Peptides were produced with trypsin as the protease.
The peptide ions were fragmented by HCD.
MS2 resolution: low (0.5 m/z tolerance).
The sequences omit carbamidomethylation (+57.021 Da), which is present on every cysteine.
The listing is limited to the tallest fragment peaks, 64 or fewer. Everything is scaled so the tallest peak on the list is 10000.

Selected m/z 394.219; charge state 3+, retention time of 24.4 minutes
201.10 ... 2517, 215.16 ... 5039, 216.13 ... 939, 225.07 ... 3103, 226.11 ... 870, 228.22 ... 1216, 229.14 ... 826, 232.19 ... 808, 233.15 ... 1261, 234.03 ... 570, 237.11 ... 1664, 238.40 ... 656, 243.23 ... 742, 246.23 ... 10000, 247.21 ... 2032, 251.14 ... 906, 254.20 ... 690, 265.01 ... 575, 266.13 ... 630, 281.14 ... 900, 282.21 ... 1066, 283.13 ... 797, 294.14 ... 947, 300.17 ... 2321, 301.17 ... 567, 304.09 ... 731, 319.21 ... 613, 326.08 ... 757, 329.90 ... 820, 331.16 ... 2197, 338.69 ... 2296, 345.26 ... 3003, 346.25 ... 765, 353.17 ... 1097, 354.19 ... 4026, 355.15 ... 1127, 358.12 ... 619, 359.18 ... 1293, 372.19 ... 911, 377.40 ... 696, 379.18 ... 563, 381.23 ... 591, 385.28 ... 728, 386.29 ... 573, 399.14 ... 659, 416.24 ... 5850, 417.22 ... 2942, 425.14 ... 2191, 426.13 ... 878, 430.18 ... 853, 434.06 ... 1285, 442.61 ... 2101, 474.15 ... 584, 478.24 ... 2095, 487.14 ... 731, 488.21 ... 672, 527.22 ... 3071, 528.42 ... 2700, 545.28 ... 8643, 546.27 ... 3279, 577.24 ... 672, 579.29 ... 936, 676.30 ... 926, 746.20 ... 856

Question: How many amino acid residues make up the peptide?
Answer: Length: 11 residues.

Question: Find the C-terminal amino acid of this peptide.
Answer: R, arginine.

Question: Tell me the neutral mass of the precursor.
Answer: Neutral mass = 3 × (m/z − 1.00728) = 1179.635 Da.

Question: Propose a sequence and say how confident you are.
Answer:
#1 ALIHGTNDIAR, probability 98%

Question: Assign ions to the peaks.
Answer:
| m/z | ion |
|---|---|
| 246.23 | y2 |
| 354.19 | b7++ |
| 345.26 | y6++ |
| 442.61 | y8++ |
| 359.18 | y3 |
| 228.22 | y2-H2O |
| 746.20 | y7 |

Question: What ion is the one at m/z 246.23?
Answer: The peak at m/z 246.23 is the ion y2, which here means the last 2 residues (AR), charge 1+.